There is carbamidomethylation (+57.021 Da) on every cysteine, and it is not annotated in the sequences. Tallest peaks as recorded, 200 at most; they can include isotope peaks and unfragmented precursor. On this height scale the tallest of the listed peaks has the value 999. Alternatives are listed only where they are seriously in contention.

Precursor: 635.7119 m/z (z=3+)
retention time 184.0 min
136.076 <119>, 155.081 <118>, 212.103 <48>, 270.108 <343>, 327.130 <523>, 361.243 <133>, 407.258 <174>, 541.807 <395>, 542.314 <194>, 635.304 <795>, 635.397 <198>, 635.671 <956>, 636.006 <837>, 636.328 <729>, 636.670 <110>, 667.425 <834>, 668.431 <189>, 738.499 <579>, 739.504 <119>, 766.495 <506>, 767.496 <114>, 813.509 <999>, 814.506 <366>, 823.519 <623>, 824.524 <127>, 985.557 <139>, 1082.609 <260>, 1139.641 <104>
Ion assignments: 361.243 = y3 +TLK, 813.509 = y7, 407.258 = y7²⁺, 985.557 = y9 +GD, 1082.609 = y10 +P, 541.807 = y10²⁺, 1139.641 = y11 +G, 667.425 = b7, 766.495 = b8 +V, 823.519 = b9 +G, 738.499 = a8, 155.081 = internal-GP, 212.103 = internal-GPG, 270.108 = internal-PGD, 327.130 = internal-GPGD, 542.314 = y10²⁺ isotope, 668.431 = b7 isotope, 739.504 = a8 isotope, 767.496 = b8 isotope, 814.506 = y7 isotope, 824.524 = b9 isotope
Possible peptides: {"GRLLGLGVGPGDPELITLK": "90%"}
Modified residues: none; Chemical formula: C86H149N23O25; Theoretical neutral mass: 1904.1095 Da; Intensity explained: 65%; Bond coverage: 6 of 18; Source protein: Precorrin-2 C(20)-methyltransferase (cobI, Q88DJ8); Organism: Pseudomonas putida; Measured neutral mass: 1904.114 Da

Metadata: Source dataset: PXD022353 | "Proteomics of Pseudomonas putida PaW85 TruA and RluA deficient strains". The biological source of the sample is Pseudomonas putida KT2440. Experimental condition: strain: PaW85 (KT2440 isogenic); material: whole cells; genotype: rluA deletion; medium: M9 glucose + casamino acids; time: mid-log phase. For digestion, trypsin was used. For these measurements the instrument was LTQ Orbitrap XL.